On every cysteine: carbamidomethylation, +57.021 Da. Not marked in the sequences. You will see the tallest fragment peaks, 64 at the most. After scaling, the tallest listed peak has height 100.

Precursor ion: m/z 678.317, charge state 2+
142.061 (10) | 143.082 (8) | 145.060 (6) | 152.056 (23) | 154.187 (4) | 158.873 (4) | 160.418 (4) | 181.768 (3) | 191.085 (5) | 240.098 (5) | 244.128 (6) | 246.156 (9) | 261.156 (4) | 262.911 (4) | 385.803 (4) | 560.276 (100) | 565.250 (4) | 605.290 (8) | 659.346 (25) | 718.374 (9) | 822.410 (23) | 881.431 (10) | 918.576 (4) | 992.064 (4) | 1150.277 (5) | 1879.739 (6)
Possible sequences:
1. SMQQYITNENK [0.90]
Molecular formula: C56H90N16O21S; Calculated monoisotopic mass: 1354.6187 Da; Matched intensity: 48%; Backbone bonds with an ion: 4 of 10; Protein match: Prion-like-(Q/N-rich)-domain-bearing protein (pqn-15, P91094); Location: 1054-1064; Taxon: Caenorhabditis elegans; Residues whose order the peaks leave open: S1-Q4, T7-E9, N10-K11
Interpreted peaks: 191.085 (a2), 244.128 (y2-17), 261.156 (y2), 560.276 (y9-18^2), 605.290 (y5), 718.374 (y6), 881.431 (y7)

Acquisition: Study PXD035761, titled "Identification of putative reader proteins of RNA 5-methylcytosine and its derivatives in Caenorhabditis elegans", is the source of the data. Sampled organism(s): Caenorhabditis elegans. Sample details: material: whole worm lysate, RNA bait pulldown; time: gravid adult; medium: NGM plates with E. coli HB101. For digestion, trypsin was used. The peptides were measured on Q Exactive. Fragment m/z values are singly charged equivalents where a charge could be assigned, and as recorded otherwise.